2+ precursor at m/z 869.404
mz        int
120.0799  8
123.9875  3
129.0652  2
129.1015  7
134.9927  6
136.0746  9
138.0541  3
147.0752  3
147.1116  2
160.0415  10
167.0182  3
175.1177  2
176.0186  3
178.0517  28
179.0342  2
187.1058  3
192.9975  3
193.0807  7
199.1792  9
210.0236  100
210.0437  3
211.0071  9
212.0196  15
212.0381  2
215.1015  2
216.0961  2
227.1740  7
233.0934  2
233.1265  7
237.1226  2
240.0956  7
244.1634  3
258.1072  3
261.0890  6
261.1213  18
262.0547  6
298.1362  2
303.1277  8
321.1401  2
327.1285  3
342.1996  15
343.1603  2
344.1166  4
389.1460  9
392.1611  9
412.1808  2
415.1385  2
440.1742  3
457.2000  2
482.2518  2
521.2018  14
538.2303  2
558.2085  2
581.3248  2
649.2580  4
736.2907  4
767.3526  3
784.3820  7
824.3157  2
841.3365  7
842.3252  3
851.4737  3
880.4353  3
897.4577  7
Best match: ILDVNDNIPYMEQSS (prob. 90%)
Molecular formula: C74H116N18O28S | Theoretical neutral mass: 1736.7927 Da | Matched intensity: 31% | Cleavages seen: 6 of 14 | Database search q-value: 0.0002 | Taxon: Homo sapiens | Neutral mass: 1736.793 Da | Termini: one end was not made by the enzyme | Order not shown by the fragments: V4-N7, P9-E12
Peak assignments:
m/z 136.0746: imm. Y
m/z 193.0807: y2
m/z 199.1792: a2
m/z 227.1740: b2
m/z 303.1277: y3-H2O
m/z 321.1401: y3
m/z 342.1996: b3
m/z 343.1603: int(DNI)
m/z 344.1166: int(NDN)
m/z 389.1460: int(MEQ)
m/z 392.1611: int(PYM)
m/z 457.2000: int(NDNI)
m/z 521.2018: int(PYME)
m/z 649.2580: int(PYMEQ)
m/z 736.2907: int(PYMEQS)
m/z 767.3526: b7-NH3
m/z 784.3820: b7
m/z 824.3157: y7-NH3
m/z 841.3365: y7
m/z 880.4353: b8-NH3
m/z 897.4577: b8

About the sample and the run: The sample under study is from Homo sapiens. Sample conditions: run type: pooled QC. The protease used was trypsin. These are HCD spectra acquired on Q Exactive Plus.